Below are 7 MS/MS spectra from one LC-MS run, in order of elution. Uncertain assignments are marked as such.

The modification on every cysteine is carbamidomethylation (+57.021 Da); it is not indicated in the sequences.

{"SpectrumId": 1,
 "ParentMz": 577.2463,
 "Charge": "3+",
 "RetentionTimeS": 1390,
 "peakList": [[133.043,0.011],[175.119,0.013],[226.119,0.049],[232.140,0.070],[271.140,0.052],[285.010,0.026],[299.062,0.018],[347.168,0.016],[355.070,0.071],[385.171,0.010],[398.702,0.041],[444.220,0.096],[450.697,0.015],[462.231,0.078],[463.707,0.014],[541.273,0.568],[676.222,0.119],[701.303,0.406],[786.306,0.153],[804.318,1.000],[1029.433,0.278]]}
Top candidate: KPCDTSDPQCPPDGR
Match confidence: confident, 99%
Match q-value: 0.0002 | Order taken from the database: K1-D7, P8-Q9
Matched peaks: 133.043 imm. C(cam) | 175.119 y1 | 226.119 int PQ | 232.140 y2 | 271.140 y5++ | 347.168 y3 | 444.220 y4 | 463.707 y8++ | 541.273 y5 | 676.222 int PCDTSD | 701.303 y6 | 786.306 b7-H2O | 804.318 b7 | 1029.433 b9

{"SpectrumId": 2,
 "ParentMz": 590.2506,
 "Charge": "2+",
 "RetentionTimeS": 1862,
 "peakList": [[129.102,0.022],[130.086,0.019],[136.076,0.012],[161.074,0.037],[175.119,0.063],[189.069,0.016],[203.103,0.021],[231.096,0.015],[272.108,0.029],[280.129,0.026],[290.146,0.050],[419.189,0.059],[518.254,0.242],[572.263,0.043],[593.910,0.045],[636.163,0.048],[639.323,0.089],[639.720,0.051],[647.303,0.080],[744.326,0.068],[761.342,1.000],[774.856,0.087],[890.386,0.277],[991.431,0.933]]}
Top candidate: GMTENEVEDR
Match confidence: confident, 99%
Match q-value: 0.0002 | Order taken from the database: G1-M2
Matched peaks: 161.074 a2 | 175.119 y1 | 189.069 b2 | 203.103 int TE-CO | 231.096 int TE | 272.108 b3-H2O | 290.146 y2 | 419.189 y3 | 518.254 y4 | 647.303 y5 | 761.342 y6 | 890.386 y7 | 991.431 y8

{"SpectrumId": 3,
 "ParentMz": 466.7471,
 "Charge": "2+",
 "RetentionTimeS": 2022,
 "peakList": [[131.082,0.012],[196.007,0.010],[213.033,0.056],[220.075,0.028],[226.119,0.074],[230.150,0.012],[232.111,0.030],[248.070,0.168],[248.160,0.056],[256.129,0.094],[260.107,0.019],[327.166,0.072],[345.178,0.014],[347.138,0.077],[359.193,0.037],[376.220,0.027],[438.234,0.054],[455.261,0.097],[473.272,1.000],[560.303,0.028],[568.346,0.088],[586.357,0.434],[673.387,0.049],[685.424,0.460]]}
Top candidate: SCVLPQTK
Match confidence: confident, 99%
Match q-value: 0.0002 | Order taken from the database: S1-C2, T7-K8
Matched peaks: 220.075 a2 | 226.119 int PQ | 230.150 y2-H2O | 232.111 int CV-CO | 248.070 b2 | 248.160 y2 | 260.107 int CV | 327.166 int PQT | 347.138 b3 | 359.193 y3-NH3 | 376.220 y3 | 455.261 y4-H2O | 473.272 y4 | 568.346 y5-H2O | 586.357 y5 | 685.424 y6

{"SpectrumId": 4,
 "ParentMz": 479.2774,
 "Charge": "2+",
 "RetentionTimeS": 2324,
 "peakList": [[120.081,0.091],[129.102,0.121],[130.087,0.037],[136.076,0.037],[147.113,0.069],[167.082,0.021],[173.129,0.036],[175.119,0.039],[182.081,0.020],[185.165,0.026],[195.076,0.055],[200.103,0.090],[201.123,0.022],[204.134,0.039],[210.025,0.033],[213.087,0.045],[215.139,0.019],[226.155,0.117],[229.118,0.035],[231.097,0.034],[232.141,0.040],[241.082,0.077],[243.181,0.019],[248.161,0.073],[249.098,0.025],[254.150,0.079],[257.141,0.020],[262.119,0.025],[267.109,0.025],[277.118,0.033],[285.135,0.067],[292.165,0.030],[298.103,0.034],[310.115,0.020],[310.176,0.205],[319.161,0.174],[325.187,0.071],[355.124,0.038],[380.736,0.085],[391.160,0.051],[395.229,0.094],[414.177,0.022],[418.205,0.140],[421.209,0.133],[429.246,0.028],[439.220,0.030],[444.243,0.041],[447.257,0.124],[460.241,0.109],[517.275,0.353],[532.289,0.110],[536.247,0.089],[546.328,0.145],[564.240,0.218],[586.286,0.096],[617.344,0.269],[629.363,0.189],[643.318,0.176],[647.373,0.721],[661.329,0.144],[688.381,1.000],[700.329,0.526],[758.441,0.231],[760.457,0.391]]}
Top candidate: no peptide assigned

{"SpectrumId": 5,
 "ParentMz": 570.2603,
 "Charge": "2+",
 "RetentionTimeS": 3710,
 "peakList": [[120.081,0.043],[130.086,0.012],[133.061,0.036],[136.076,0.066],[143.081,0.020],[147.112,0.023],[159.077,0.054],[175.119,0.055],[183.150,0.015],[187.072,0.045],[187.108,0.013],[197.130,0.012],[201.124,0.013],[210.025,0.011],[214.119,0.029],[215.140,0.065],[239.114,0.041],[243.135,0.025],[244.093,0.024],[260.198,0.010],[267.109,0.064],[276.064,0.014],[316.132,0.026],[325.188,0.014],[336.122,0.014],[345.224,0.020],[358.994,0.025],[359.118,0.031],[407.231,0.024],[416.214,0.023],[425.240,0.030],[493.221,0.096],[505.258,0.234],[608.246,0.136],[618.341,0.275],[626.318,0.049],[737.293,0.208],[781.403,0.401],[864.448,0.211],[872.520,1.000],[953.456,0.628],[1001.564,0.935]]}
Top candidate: DAGDYLCVAR
Match confidence: confident, 99%
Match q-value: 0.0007 | Order taken from the database: D1-A2, V8-A9
Matched peaks: 136.076 imm. Y | 159.077 a2 | 175.119 y1 | 187.072 b2 | 244.093 b3 | 336.122 int GDY | 345.224 y3 | 359.118 b4 | 505.258 y4 | 618.341 y5 | 781.403 y6 | 953.456 y8

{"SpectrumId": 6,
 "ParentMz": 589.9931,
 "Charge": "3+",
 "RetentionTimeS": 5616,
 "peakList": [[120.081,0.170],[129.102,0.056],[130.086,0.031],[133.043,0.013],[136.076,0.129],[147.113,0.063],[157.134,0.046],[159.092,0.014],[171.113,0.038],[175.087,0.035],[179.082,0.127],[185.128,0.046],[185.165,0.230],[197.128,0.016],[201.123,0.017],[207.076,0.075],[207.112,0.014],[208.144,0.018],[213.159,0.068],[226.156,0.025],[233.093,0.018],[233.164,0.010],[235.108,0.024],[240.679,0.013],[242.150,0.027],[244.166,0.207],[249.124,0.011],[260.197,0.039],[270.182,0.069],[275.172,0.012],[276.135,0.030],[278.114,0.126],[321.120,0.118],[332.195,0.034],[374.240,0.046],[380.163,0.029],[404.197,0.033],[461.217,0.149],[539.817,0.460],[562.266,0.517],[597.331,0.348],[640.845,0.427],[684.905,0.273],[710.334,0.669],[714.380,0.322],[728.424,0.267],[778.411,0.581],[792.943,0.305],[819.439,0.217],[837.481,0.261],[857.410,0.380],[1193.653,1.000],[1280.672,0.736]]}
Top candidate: no confident match

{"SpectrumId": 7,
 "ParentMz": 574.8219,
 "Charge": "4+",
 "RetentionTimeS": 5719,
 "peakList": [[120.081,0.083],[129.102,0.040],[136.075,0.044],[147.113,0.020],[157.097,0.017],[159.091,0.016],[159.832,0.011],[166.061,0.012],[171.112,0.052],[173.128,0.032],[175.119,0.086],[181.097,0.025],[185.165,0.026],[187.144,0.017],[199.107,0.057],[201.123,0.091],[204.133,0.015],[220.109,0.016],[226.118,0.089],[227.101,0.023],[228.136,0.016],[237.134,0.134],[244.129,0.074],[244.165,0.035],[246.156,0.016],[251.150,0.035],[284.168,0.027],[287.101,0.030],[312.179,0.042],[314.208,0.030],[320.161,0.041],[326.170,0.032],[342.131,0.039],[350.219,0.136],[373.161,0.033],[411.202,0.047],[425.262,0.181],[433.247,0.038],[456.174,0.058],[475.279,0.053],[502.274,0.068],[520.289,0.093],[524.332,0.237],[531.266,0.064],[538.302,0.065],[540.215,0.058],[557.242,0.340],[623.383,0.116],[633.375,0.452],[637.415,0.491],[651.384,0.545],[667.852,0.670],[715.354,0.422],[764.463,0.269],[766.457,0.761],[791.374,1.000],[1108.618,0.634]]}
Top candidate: VHITSLLPTPEDNLEIVLHR
Match confidence: confident, 99%
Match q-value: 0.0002 | Order taken from the database: V1-H2, T4-S5, P8-T9, P10-E11, D12-L14
Matched peaks: 171.112 int PT-CO | 173.128 int SL-CO | 175.119 y1 | 181.097 int PT-H2O | 199.107 int PT | 201.123 int SL | 227.101 int PE | 228.136 int NL | 237.134 b2 | 251.150 int HI | 312.179 y2 | 314.208 int SLL | 342.131 int PED | 350.219 b3 | 425.262 y3 | 456.174 int PEDN | 520.289 b5-H2O | 524.332 y4 | 538.302 b5 | 623.383 a6 | 633.375 b6-H2O | 637.415 y5 | 651.384 b6 | 667.852 y11++ | 764.463 b7 | 766.457 y6 | 1108.618 y9

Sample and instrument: Source species: Homo sapiens. Sample details: clinical group: ovarian cancer metastasis; extract: ECM enrichment, urea solubilization, trypsin digest. The protease here was trypsin. The data come from Q Exactive.